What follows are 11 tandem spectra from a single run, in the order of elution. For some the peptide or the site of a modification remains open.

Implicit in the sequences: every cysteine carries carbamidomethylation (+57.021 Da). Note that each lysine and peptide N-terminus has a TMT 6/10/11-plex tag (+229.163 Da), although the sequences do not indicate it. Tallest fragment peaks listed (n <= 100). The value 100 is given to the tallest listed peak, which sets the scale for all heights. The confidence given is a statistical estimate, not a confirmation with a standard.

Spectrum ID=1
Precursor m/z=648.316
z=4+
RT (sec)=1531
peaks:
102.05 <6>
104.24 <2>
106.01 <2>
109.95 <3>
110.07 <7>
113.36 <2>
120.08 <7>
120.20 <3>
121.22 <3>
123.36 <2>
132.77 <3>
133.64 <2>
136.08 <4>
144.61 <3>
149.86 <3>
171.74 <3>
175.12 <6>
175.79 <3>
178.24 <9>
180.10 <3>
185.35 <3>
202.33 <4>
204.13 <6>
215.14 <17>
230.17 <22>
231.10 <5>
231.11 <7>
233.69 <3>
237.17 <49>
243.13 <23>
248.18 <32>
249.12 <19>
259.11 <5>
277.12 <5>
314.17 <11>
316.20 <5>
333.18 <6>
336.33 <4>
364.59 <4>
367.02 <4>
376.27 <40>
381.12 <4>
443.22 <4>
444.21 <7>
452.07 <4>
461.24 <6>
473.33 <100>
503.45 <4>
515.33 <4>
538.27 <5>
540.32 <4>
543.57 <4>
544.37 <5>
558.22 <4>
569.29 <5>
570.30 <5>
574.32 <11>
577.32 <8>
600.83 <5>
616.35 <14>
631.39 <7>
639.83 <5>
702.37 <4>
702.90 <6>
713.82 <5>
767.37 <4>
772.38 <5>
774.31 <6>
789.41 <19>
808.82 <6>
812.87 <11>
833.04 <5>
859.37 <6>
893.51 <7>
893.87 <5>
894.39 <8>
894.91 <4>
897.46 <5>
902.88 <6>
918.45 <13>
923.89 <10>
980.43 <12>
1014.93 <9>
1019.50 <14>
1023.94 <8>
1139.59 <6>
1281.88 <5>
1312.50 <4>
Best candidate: LEAVSHASDMHCGYGDSAPK
Confidence: strong, 90%
Close rivals: none in contention
Modifications: only the fixed ones
Formula: C104[13C]8H174N28[15N]2O36S2
From protein: Adenylyl cyclase-associated protein (CAP1, A0ABI8AJ08)
Explained peaks: 102.05 -> imm(E); 110.07 -> imm(H); 136.08 -> imm(Y); 230.17 -> tag ion; 237.17 -> y(2)^2+; 316.20 -> y(4)^2+; 376.27 -> y(1); 381.12 -> int(CGY); 473.33 -> y(2); 544.37 -> y(3); 570.30 -> b(9)^2+; 631.39 -> y(4); 812.87 -> b(13)^2+; 894.39 -> b(14)^2+; 980.43 -> b(16)^2+; 1014.93 -> b(17)-18^2+; 1023.94 -> b(17)^2+; 1139.59 -> b(9)

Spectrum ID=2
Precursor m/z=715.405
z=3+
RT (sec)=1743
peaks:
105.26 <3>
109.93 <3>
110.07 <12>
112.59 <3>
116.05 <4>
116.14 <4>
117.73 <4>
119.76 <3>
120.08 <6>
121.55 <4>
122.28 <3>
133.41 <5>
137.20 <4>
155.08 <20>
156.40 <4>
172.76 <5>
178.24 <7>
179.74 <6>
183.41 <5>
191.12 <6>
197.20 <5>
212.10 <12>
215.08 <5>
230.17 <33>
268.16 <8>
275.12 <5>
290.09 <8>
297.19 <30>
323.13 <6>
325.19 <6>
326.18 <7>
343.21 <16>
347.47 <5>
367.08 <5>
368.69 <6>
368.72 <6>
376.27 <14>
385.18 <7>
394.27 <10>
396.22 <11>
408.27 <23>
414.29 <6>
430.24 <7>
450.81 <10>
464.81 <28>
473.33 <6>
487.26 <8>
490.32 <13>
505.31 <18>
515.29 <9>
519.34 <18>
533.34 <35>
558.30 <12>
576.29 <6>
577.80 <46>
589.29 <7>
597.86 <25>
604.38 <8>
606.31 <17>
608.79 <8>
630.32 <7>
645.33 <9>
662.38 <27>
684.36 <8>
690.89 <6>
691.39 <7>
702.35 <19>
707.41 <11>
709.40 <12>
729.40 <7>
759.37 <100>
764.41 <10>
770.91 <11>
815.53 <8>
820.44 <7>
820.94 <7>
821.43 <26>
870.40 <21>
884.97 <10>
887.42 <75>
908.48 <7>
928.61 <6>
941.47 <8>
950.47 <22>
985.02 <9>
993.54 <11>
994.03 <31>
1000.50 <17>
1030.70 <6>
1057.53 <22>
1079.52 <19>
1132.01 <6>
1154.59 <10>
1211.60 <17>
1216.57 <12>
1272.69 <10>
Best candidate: VKEIHEEGCVEK
Confidence: very strong, 99%
Close rivals: none in contention
Modifications: only the fixed ones
Formula: C85[13C]12H161N20[15N]3O28S
From protein: CD63 antigen (CD63, Q76B49)
Explained peaks: 110.07 -> imm(H); 230.17 -> tag ion; 376.27 -> y(1); 408.27 -> b(3)^2+; 464.81 -> b(4)^2+; 505.31 -> y(2); 533.34 -> b(5)^2+; 597.86 -> b(6)^2+; 604.38 -> y(3); 608.79 -> y(8)^2+; 662.38 -> b(7)^2+; 690.89 -> b(8)^2+; 691.39 -> b(8)^2+ M+1; 709.40 -> prec-18^3+; 764.41 -> y(4); 770.91 -> b(9)^2+; 815.53 -> b(3); 820.44 -> b(10)^2+; 821.43 -> y(5); 884.97 -> b(11)^2+; 908.48 -> y(11)^2+; 928.61 -> b(4); 950.47 -> y(6); 1079.52 -> y(7); 1216.57 -> y(8)

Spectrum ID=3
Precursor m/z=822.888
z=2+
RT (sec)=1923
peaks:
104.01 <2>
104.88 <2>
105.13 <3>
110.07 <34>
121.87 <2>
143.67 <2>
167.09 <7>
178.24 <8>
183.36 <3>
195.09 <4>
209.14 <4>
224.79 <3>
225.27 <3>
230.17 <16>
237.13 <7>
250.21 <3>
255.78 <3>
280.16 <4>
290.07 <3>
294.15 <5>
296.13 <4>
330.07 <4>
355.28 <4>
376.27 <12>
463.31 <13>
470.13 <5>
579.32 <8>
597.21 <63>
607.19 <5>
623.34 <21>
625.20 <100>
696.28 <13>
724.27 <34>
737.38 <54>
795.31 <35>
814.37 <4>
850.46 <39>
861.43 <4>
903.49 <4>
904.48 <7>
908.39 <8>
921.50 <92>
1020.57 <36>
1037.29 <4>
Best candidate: NMMAACDPRHGR
Confidence: weak, 60%
Close rivals: none in contention
Explained peaks: 110.07 -> imm(H); 230.17 -> tag ion; 737.38 -> y(6); 814.37 -> prec-17^2+; 908.39 -> b(6)

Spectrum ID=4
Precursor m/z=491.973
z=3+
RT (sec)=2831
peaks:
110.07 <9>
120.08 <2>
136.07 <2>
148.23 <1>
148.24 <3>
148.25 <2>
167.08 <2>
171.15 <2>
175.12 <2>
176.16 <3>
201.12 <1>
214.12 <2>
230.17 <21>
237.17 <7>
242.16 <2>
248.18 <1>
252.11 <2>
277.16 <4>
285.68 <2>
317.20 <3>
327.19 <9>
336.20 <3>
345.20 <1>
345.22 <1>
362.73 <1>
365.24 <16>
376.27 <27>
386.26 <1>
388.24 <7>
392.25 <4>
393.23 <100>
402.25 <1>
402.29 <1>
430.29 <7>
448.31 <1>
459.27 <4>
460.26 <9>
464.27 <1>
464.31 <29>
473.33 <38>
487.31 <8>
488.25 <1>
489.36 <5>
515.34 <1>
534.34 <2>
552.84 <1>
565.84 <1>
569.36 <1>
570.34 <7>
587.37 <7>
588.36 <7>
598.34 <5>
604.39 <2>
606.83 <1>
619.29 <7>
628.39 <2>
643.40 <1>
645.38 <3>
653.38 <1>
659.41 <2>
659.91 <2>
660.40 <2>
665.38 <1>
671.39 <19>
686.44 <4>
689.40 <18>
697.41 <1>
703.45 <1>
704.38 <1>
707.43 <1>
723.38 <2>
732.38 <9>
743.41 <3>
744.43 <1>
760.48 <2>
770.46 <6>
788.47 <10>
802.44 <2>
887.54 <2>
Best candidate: SAVTTVVNPK
Confidence: very strong, 99%
Close rivals: none in contention
Modifications: only the fixed ones
Formula: C60[13C]8H118N14[15N]2O19
From protein: Integrin beta-1 (ITGB1, P53713)
Explained peaks: 230.17 -> tag ion; 237.17 -> y(2)^2+; 285.68 -> y(3)-17^2+; 317.20 -> b(1); 376.27 -> y(1); 388.24 -> b(2); 473.33 -> y(2); 487.31 -> b(3); 569.36 -> y(3)-18; 570.34 -> b(4)-18; 587.37 -> y(3); 588.36 -> b(4); 671.39 -> b(5)-18; 686.44 -> y(4); 689.40 -> b(5); 760.48 -> a(6); 770.46 -> b(6)-18; 788.47 -> b(6); 887.54 -> b(7)

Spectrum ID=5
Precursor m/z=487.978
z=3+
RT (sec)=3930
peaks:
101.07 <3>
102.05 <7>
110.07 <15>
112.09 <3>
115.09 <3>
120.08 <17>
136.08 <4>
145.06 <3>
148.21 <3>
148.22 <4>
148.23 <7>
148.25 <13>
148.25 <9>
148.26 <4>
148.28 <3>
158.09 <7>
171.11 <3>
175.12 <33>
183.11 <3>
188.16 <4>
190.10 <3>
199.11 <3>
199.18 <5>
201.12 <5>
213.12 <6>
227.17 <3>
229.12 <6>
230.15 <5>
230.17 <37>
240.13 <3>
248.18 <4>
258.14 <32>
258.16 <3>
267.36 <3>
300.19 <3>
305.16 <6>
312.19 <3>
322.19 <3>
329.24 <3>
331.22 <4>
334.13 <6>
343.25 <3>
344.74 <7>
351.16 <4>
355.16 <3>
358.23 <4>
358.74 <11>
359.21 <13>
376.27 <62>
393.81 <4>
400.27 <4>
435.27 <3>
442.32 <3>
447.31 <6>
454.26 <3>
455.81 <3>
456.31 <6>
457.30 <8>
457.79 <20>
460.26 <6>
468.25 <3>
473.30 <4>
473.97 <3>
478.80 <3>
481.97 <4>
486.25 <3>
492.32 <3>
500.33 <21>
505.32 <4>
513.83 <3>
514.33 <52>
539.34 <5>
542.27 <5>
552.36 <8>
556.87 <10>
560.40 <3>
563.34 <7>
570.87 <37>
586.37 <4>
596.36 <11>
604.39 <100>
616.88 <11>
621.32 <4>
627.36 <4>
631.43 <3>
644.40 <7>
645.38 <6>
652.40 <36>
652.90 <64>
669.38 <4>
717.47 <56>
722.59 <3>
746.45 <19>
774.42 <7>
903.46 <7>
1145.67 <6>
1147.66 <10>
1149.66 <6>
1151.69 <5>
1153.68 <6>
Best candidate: EKPTLIFR
Confidence: very strong, 98%
Close rivals: none in contention
Modifications: only the fixed ones
Formula: C63[13C]8H118N14[15N]2O16
From protein: Melanoma cell adhesion molecule (MCAM, A0ABI7YS27)
Explained peaks: 102.05 -> imm(E); 112.09 -> imm(R-17); 120.08 -> imm(F); 158.09 -> y(1)-17; 175.12 -> y(1); 230.17 -> tag ion; 305.16 -> y(2)-17; 312.19 -> int(PTL); 322.19 -> y(2); 331.22 -> a(1); 358.74 -> b(2)^2+; 359.21 -> b(1); 435.27 -> y(3); 457.79 -> b(4)^2+; 481.97 -> prec-18^3+; 514.33 -> b(5)^2+; 552.36 -> y(7)^2+; 570.87 -> b(6)^2+; 644.40 -> b(7)^2+; 746.45 -> y(6)

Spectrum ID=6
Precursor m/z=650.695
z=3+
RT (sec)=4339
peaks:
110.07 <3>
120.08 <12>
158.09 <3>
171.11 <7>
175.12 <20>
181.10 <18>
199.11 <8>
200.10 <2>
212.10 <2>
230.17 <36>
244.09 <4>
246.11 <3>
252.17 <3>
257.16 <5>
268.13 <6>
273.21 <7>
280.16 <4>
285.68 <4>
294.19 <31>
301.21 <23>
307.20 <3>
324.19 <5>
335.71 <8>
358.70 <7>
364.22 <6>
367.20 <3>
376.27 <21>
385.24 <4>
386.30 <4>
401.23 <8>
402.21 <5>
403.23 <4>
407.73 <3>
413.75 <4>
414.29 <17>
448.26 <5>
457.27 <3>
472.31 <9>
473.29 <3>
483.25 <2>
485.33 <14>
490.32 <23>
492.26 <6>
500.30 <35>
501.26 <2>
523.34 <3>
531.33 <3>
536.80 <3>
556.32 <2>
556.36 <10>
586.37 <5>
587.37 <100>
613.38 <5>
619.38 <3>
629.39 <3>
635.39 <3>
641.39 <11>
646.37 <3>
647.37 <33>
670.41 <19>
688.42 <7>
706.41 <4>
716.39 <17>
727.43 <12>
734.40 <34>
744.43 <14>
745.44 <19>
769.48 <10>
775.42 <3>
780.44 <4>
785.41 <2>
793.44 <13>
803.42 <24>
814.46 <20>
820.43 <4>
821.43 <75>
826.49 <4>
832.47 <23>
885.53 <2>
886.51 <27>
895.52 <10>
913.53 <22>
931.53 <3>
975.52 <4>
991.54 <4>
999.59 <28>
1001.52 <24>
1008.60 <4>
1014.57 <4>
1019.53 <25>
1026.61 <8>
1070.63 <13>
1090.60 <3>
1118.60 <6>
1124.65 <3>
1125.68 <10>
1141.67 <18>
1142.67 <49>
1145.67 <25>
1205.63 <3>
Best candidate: GNVFSSPTVSGTPNK
Confidence: very strong, 99%
Close rivals: none in contention
Modifications: only the fixed ones
Formula: C80[13C]8H142N20[15N]2O27
From protein: Caldesmon 1 (CALD1, A0ABI7WYJ1)
Explained peaks: 120.08 -> imm(F); 171.11 -> int(PT-28); 181.10 -> int(PT-18); 199.11 -> int(PT); 212.10 -> int(PN); 230.17 -> tag ion; 246.11 -> int(SGT); 285.68 -> y(3)-17^2+; 294.19 -> y(3)^2+; 335.71 -> y(4)-18^2+; 364.22 -> y(5)-18^2+; 376.27 -> y(1); 401.23 -> b(2); 407.73 -> y(6)-18^2+; 457.27 -> y(7)-18^2+; 472.31 -> a(3); 473.29 -> y(2)-17; 490.32 -> y(2); 500.30 -> b(3); 556.32 -> y(9)-18^2+; 587.37 -> y(3); 619.38 -> a(4); 647.37 -> b(4); 670.41 -> y(4)-18; 688.42 -> y(4); 706.41 -> a(5); 716.39 -> b(5)-18; 727.43 -> y(5)-18; 734.40 -> b(5); 745.44 -> y(5); 775.42 -> y(13)^2+; 793.44 -> a(6); 803.42 -> b(6)-18; 814.46 -> y(6)-18; 821.43 -> b(6); 832.47 -> y(6); 913.53 -> y(7)-18; 931.53 -> y(7); 991.54 -> a(8); 1001.52 -> b(8)-18; 1014.57 -> y(8)-18; 1019.53 -> b(8); 1090.60 -> a(9); 1118.60 -> b(9); 1205.63 -> b(10)

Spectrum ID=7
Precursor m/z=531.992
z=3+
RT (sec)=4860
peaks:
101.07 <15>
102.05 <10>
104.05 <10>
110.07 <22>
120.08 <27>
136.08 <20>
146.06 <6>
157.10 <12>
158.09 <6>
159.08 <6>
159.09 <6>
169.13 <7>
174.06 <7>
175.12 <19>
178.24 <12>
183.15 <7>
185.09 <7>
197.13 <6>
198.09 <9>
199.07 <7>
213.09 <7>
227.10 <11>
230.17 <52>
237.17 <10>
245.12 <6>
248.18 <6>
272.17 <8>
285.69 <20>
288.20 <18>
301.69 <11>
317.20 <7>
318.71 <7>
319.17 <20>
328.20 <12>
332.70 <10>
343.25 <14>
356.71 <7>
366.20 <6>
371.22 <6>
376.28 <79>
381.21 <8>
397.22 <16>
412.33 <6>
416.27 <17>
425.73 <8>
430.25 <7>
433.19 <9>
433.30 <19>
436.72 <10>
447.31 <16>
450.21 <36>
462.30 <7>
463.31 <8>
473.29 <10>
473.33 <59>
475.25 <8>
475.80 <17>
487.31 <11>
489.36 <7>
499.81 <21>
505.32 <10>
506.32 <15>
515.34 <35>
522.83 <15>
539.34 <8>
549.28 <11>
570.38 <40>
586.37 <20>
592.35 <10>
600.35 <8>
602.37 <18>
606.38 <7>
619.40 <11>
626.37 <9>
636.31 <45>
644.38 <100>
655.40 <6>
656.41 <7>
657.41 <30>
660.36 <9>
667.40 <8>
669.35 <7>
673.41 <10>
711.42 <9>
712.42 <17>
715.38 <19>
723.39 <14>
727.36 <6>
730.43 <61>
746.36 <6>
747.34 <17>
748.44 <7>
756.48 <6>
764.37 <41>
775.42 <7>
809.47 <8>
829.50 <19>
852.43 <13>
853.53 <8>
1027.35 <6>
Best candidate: EATLPPVSPPK
Confidence: very strong, 99%
Close rivals: none in contention
Modifications: only the fixed ones
Formula: C68[13C]8H126N14[15N]2O20
From protein: Eukaryotic translation initiation factor 4 gamma 1 (EIF4G1, A0ABI7YJP0)
Explained peaks: 102.05 -> imm(E); 230.17 -> tag ion; 237.17 -> y(2)^2+; 285.69 -> y(3)^2+; 376.28 -> y(1); 381.21 -> int(PPVS); 430.25 -> b(2); 473.33 -> y(2); 475.80 -> y(7)^2+; 570.38 -> y(3); 626.37 -> b(4)-18; 644.38 -> b(4); 657.41 -> y(4); 756.48 -> y(5); 853.53 -> y(6)

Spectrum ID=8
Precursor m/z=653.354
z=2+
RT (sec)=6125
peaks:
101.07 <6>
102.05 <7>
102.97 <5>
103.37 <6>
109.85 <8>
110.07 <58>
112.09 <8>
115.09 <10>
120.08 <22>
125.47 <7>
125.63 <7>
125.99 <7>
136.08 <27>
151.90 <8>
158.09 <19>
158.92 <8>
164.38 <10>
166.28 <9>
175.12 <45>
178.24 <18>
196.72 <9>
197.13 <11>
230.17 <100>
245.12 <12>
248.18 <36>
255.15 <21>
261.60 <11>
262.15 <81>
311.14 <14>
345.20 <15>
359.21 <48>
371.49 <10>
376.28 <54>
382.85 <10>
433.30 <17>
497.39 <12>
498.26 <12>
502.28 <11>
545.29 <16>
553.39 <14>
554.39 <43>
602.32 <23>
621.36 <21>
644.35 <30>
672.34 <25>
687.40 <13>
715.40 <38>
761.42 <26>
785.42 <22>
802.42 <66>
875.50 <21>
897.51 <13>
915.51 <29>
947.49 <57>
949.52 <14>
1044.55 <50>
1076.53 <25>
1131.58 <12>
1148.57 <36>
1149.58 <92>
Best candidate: EWGLSLESR
Confidence: very strong, 99%
Close rivals: none in contention
Modifications: only the fixed ones
Formula: C55[13C]4H93N14[15N]O18
From protein: 3 beta-hydroxysteroid dehydrogenase/Delta 5-->4-isomerase (HSD3B1, G8GE25)
Explained peaks: 102.05 -> imm(E); 112.09 -> imm(R-17); 158.09 -> y(1)-17; 175.12 -> y(1); 230.17 -> tag ion; 245.12 -> y(2)-17; 262.15 -> y(2); 359.21 -> b(1); 545.29 -> b(2); 602.32 -> b(3); 644.35 -> prec-18^2+; 687.40 -> a(4); 715.40 -> b(4); 761.42 -> y(7); 802.42 -> b(5); 897.51 -> b(6)-18; 915.51 -> b(6); 947.49 -> y(8); 1044.55 -> b(7); 1131.58 -> b(8)

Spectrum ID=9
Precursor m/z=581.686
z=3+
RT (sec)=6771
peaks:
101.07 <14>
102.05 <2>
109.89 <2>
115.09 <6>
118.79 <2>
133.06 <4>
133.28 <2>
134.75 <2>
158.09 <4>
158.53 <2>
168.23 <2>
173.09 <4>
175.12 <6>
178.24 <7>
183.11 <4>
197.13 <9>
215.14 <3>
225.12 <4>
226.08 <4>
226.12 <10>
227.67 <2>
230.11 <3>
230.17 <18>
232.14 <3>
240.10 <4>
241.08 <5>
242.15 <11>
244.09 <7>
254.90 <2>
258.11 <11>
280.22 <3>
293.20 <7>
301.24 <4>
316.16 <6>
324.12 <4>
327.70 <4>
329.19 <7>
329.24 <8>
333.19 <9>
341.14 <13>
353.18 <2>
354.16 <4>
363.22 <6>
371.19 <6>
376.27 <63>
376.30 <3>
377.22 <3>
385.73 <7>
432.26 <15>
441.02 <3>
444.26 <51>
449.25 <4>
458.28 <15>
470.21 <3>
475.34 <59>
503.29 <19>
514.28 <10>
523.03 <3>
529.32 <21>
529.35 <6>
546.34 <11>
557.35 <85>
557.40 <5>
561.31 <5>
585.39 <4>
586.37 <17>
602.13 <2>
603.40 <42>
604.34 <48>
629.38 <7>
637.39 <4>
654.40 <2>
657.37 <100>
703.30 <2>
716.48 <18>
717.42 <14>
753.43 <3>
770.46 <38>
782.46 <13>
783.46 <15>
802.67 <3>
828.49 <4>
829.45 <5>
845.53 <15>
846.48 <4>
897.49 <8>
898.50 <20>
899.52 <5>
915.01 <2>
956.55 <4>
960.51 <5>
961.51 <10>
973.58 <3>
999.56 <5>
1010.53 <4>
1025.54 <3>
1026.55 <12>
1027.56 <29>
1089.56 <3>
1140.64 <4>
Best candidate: VEAQLQELQVK
Confidence: very strong, 99%
Close rivals: none in contention
Modifications: only the fixed ones
Formula: C72[13C]8H137N17[15N]2O23
From protein: Myosin-9 (MYH9, A0ABI7YXZ1)
Explained peaks: 101.07 -> imm(Q); 102.05 -> imm(E); 230.11 -> int(QE-28); 230.17 -> tag ion; 240.10 -> int(QE-18); 242.15 -> int(QL); 258.11 -> int(QE); 301.24 -> a(1); 329.24 -> b(1); 353.18 -> int(LQE-18); 371.19 -> int(LQE); 376.27 -> y(1); 458.28 -> b(2); 475.34 -> y(2); 529.32 -> b(3); 585.39 -> y(3)-18; 586.37 -> y(3)-17; 603.40 -> y(3); 629.38 -> a(4); 657.37 -> b(4); 716.48 -> y(4); 753.43 -> b(5)-17; 770.46 -> b(5); 828.49 -> y(5)-17; 845.53 -> y(5); 956.55 -> y(6)-17; 973.58 -> y(6); 999.56 -> a(7); 1010.53 -> b(7)-17; 1027.56 -> b(7); 1140.64 -> b(8)
Probable co-eluting peptide: VDLPQDQLTAVTGR, charge 3, m/z 581.33; its peaks: 175.12 -> y(1); 232.14 -> y(2); 333.19 -> y(3); 432.26 -> y(4); 444.26 -> b(2); 503.29 -> y(5); 557.35 -> b(3); 604.34 -> y(6); 654.40 -> b(4); 717.42 -> y(7); 782.46 -> b(5); 897.49 -> b(6); 960.51 -> y(9); 1025.54 -> b(7)

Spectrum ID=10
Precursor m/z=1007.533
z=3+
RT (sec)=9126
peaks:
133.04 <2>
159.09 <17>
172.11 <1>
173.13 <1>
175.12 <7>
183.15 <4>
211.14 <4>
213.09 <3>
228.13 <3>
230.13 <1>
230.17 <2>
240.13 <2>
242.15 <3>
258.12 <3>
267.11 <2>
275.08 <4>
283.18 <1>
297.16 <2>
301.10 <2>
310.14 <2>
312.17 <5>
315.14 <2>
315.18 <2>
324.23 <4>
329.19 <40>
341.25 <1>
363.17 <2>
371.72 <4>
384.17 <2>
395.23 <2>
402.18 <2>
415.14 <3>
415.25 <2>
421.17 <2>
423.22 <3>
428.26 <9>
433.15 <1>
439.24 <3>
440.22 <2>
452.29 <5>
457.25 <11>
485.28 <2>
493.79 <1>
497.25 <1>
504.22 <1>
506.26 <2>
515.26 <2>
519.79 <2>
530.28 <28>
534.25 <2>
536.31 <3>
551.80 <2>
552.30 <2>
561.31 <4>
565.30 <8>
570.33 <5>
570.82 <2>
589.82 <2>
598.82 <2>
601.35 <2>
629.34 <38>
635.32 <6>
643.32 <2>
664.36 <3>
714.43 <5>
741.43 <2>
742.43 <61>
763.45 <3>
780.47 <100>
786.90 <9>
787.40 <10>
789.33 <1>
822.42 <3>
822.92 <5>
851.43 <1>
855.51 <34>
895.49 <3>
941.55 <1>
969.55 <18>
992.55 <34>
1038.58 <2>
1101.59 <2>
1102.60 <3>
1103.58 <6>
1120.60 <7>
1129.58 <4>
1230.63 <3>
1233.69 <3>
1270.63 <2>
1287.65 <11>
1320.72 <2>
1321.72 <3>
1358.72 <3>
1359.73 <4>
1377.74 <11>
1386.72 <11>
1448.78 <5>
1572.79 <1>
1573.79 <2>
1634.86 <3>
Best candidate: GGADVIINCTGVWAGSLQPDPLLQPGR
Confidence: very strong, 99%
Close rivals: none in contention
Modifications: only the fixed ones
Formula: C130[13C]4H215N36[15N]O40S
From protein: D-amino-acid oxidase (DAO, A0ABI8ACL7)
Explained peaks: 133.04 -> imm(C(cam)); 159.09 -> imm(W); 175.12 -> y(1); 183.15 -> int(PL-28); 211.14 -> int(PL); 213.09 -> int(PD); 228.13 -> int(IN); 230.13 -> int(WA-28); 230.17 -> tag ion; 242.15 -> int(LQ); 258.12 -> int(WA); 275.08 -> int(NC); 310.14 -> int(PDP); 312.17 -> y(3)-17; 315.14 -> int(WAG); 324.23 -> int(PLL); 329.19 -> y(3); 402.18 -> int(WAGS); 415.25 -> b(3); 423.22 -> int(PDPL); 433.15 -> int(NCTG); 439.24 -> y(4)-18; 440.22 -> y(4)-17; 452.29 -> int(PLLQ); 457.25 -> y(4); 530.28 -> b(4); 536.31 -> int(PDPLL); 551.80 -> y(10)-18^2+; 552.30 -> y(10)-18^2+ M+1; 570.33 -> y(5); 601.35 -> a(5); 629.34 -> b(5); 664.36 -> int(PDPLLQ); 714.43 -> a(6); 742.43 -> b(6); 763.45 -> y(7)-17; 780.47 -> y(7); 855.51 -> b(7); 895.49 -> y(8); 941.55 -> a(8); 969.55 -> b(8); 992.55 -> y(9); 1101.59 -> a(9); 1102.60 -> y(10)-18; 1103.58 -> y(10)-17; 1120.60 -> y(10); 1129.58 -> b(9); 1230.63 -> b(10); 1233.69 -> y(11); 1270.63 -> b(11)-17; 1287.65 -> b(11); 1320.72 -> y(12); 1321.72 -> y(12) M+1; 1358.72 -> a(12); 1359.73 -> y(13)-18; 1377.74 -> y(13); 1386.72 -> b(12); 1448.78 -> y(14); 1572.79 -> b(13); 1573.79 -> b(13) M+1; 1634.86 -> y(15)

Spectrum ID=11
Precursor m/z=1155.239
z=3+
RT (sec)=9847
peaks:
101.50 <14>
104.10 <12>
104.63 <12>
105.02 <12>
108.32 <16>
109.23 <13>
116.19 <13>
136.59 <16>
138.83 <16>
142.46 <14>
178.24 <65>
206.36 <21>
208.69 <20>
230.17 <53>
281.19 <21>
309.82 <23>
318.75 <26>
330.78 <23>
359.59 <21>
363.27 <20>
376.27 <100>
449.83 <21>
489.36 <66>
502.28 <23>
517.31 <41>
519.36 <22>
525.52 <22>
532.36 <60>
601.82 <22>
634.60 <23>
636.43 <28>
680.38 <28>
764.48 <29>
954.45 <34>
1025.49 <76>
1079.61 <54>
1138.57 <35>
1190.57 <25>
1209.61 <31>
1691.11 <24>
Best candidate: STVYCNAIAQGGEEEWNFVWEQFLK
Confidence: strong, 90%
Close rivals: none in contention
Modifications: only the fixed ones
Formula: C153[13C]8H233N35[15N]2O46S
From protein: Aminopeptidase N (ANPEP, P79171)
Explained peaks: 230.17 -> tag ion; 376.27 -> y(1); 489.36 -> y(2); 517.31 -> b(3); 636.43 -> y(3); 680.38 -> b(4); 764.48 -> y(4); 954.45 -> b(6); 1025.49 -> b(7); 1079.61 -> y(6); 1138.57 -> b(8); 1209.61 -> b(9)

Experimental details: Derived from Felis catus. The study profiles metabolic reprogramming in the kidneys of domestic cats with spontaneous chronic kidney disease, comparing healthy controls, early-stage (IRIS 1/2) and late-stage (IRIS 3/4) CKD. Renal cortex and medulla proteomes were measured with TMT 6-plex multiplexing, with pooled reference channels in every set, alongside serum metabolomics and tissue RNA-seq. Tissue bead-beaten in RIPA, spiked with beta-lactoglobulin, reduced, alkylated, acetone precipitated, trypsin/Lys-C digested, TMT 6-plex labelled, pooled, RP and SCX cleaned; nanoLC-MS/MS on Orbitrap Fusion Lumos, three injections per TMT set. Sample details: material: kidney cortex. Proteins were proteolysed with trypsin. Instrument of acquisition: Orbitrap Fusion Lumos.